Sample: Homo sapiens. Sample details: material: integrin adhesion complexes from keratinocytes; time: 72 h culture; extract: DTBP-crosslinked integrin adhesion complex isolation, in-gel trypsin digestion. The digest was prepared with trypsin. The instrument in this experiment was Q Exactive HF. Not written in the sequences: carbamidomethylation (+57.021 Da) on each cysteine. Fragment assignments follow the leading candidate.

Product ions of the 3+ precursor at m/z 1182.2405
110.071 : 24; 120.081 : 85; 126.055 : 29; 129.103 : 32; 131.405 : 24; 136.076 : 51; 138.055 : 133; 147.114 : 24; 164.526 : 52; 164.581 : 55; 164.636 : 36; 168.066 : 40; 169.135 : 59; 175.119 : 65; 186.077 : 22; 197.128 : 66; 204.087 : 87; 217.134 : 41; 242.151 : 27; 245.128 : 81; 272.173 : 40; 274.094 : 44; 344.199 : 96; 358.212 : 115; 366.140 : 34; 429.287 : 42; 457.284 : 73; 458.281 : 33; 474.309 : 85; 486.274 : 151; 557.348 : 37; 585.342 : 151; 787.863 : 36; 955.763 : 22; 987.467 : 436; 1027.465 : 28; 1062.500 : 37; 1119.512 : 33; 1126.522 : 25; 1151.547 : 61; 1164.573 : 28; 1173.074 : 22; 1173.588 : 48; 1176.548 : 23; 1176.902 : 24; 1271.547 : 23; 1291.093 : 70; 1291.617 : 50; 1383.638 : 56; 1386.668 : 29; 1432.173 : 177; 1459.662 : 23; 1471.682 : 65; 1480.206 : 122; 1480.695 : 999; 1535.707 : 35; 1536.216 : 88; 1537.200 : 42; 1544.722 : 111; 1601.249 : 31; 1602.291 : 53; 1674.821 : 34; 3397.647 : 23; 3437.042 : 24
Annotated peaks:
175.12: y1
1271.55: y11
787.86: y13++
1062.50: y18++
1126.52: y19++
1291.09: y22++
1383.64: y24++
1432.17: y25++
1480.70: y26++
1544.72: y27++
1601.25: y28++
1674.82: y29++
197.13: b2
344.20: b3
457.28: b4
585.34: b5
1471.68: y26-H2O++
1535.71: y27-H2O++
1536.22: y27-NH3++
169.14: a2
429.29: a4
557.35: a5
1176.55: prec-NH3+++
217.13: int(PF-CO)
242.15: int(LQ)
245.13: int(PF)
358.21: int(PFL)
486.27: int(PFLQ)
120.08: imm. F
136.08: imm. Y
Potential peptides:
1. VPFLQPPGQSQ[Deamidated]LQASYVEFRPSQGCSPGYYR (leaning)
2. VPFLQPPGQSQLQ[Deamidated]ASYVEFRPSQGCSPGYYR (doubtful)
Localization is not certain.
Precursor neutral mass: 3543.700 Da